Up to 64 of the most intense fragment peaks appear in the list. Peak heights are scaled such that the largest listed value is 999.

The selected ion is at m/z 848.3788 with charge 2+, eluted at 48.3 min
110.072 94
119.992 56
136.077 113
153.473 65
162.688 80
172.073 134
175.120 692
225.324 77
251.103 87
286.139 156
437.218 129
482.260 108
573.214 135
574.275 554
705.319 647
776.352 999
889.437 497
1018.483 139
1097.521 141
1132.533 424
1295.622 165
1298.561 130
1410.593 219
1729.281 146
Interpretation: N[Deamidated]GLDYNELAMHFDR, probability 99%
Mass error: +4.2 ppm | Taxon: Homo sapiens
Labelled peaks:
110.072 94 imm H
119.992 56 ?
136.077 113 imm Y
153.473 65 ?
162.688 80 ?
172.073 134 ?
175.120 692 y1
225.324 77 ?
251.103 87 ?
286.139 156 b3
437.218 129 y3
482.260 108 ?
573.214 135 ?
574.275 554 y4
705.319 647 y5
776.352 999 y6
889.437 497 y7
1018.483 139 y8
1097.521 141 ?
1132.533 424 y9
1295.622 165 ?
1298.561 130 ?
1410.593 219 ?
1729.281 146 ?

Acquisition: The sample was obtained from Homo sapiens. The digest was prepared with trypsin. The data were collected using HCD fragmentation.